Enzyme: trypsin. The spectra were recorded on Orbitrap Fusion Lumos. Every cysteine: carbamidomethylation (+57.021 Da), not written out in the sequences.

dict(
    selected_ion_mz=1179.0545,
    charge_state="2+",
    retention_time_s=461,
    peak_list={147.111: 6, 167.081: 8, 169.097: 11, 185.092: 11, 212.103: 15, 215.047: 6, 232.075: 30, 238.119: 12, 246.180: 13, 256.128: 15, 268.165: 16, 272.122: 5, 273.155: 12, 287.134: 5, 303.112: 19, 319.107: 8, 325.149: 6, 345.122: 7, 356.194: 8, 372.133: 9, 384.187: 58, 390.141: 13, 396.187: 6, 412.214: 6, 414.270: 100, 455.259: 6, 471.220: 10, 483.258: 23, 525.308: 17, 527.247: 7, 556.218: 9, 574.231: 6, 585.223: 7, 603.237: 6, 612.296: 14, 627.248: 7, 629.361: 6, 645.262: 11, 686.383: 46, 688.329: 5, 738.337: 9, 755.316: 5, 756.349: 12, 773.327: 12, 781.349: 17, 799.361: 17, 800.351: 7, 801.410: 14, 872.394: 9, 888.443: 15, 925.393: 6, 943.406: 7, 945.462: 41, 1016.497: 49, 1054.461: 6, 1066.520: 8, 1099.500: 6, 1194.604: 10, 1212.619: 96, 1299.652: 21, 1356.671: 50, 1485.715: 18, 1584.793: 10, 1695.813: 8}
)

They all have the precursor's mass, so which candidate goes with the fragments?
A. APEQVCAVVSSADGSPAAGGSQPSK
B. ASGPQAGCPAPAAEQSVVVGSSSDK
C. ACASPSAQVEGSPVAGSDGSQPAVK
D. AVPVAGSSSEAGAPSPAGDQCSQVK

C

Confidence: high
Fragment assignments:
  414.270 y4
  1212.619 y13
  384.187 int(PSAQ)
  1356.671 y15
  1016.497 y11
  686.383 y7
  945.462 y10
  232.075 b2
  483.258 int(PSAQV)
  1299.652 y14
  303.112 b3
  1485.715 y16
  268.165 int(PVA)
  256.128 int(ASP)
  888.443 y9
  612.296 int(PSAQVE)
  801.410 y8
  390.141 b4
  246.180 y2
  773.327 b8
  238.119 int(ASP-H2O)
  169.097 int(PA)
  645.262 b7
  185.092 int(SP)
  1584.793 y17
  1194.604 y13-H2O
  372.133 b4-H2O
  872.394 b9
  556.218 b6-H2O
  319.107 int(CAS)
  1695.813 y18-NH3
  167.081 int(SP-H2O)
  527.247 int(PVAGSD)
  627.248 b7-H2O
  629.361 y6
  574.231 b6
  147.111 y1
  272.122 int(SPS)
  287.134 int(SAQ)
  755.316 b8-H2O